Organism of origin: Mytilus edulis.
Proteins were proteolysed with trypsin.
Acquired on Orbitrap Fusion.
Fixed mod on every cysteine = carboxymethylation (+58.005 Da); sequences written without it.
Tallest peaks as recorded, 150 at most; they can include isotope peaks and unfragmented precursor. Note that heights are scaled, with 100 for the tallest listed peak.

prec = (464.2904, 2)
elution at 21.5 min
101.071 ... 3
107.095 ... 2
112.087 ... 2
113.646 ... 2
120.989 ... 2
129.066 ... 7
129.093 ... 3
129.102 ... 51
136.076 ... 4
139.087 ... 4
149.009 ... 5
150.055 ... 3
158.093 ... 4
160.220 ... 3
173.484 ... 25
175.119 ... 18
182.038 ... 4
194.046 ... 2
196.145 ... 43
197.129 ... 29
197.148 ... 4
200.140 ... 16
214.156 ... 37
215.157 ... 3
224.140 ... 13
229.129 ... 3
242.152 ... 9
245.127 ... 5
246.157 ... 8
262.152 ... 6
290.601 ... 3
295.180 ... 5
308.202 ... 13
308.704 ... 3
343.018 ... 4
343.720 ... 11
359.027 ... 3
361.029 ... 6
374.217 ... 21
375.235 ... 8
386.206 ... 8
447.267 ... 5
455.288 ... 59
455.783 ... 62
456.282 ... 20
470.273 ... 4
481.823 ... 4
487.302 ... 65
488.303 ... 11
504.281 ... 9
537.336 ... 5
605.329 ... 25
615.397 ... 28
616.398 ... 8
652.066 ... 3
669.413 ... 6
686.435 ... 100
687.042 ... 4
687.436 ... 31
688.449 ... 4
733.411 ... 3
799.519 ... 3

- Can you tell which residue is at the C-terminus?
  R, that is, arginine.

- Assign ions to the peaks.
  175.119 y(1) +R; 246.157 y(2) +A; 374.217 y(3) +Q; 487.302 y(4) +L; 615.397 y(5) +K; 308.202 y(5)^2; 686.435 y(6) +A; 343.720 y(6)^2; 799.519 y(7) +I; 242.152 b(2) +QI; 158.093 y(1)-NH3; 229.129 y(2)-NH3; 470.273 y(4)-NH3; 669.413 y(6)-NH3; 224.140 b(2)-H2O; 295.180 b(3)-H2O; 537.336 b(5)-NH3; 101.071 a(1); 214.156 a(2); 455.288 precursor-H2O^2; 455.783 precursor-NH3^2; 200.140 internal AK; 112.087 imm. R-NH3; 215.157 a(2) M+1; 308.704 y(5)^2 M+1; 456.282 precursor-NH3^2 M+1; 488.303 y(4) M+1; 616.398 y(5) M+1; 687.436 y(6) M+1

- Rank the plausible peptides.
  {"QIAKLQAR": 0.99}

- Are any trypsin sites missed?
  It contains 1, located after K4.

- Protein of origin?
  Paramyosin (MEDL_24660, A0A8S3RM96), residues 738 to 745.